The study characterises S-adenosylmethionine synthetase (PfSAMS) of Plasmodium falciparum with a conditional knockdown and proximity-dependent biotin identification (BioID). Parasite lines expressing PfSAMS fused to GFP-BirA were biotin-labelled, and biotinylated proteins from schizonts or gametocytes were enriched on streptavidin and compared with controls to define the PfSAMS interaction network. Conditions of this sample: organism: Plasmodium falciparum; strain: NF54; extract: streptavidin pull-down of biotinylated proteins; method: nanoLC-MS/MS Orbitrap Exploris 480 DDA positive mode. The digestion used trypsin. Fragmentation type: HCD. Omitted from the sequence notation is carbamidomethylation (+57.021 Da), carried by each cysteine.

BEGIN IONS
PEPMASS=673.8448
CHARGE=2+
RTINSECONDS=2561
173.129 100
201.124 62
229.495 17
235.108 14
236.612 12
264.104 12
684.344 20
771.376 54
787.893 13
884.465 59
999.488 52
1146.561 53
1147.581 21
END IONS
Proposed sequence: SLFDLSNFTFR
Confidence: very high, 99%
Mods: none
Molecular formula: C63H91N15O18
Precursor error: +6.2 ppm
Share of listed intensity explained: 82%
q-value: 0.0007
Precursor neutral mass: 1345.675 Da
Peptide ends: one end was not made by the enzyme
Matched peaks: 173.129 is a2 | 201.124 is b2 | 684.344 is y5 | 771.376 is y6 | 884.465 is y7 | 999.488 is y8 | 1146.561 is y9